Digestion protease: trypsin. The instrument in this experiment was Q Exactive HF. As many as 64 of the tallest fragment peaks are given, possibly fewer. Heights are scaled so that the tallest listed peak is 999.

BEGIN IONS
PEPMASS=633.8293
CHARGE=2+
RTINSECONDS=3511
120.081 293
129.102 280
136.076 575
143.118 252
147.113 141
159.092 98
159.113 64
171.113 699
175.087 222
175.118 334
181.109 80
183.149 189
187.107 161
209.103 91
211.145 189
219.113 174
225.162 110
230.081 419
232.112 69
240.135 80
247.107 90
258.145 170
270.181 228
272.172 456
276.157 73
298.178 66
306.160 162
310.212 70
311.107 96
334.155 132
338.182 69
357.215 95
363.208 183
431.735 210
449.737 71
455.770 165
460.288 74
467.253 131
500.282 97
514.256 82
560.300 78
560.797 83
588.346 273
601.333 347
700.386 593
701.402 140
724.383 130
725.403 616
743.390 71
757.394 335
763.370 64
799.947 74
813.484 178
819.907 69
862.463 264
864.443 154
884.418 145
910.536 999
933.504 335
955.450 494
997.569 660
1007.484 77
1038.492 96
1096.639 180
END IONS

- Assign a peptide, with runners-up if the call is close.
  FWAHHQLTAR (prob. 99%)

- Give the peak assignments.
  725.40 [y6] | 933.50 [y8] | 175.12 [y1] | 120.08 [Imm-F] | 588.35 [y5] | 862.46 [y7] | 431.74 [y7++] | 363.21 [y6++] | 306.16 [a2] | 334.16 [b2] | 467.25 [y8++] | 159.09 [Imm-W] | 560.80 [y9++ iso1] | 560.30 [y9++] | 460.29 [y4]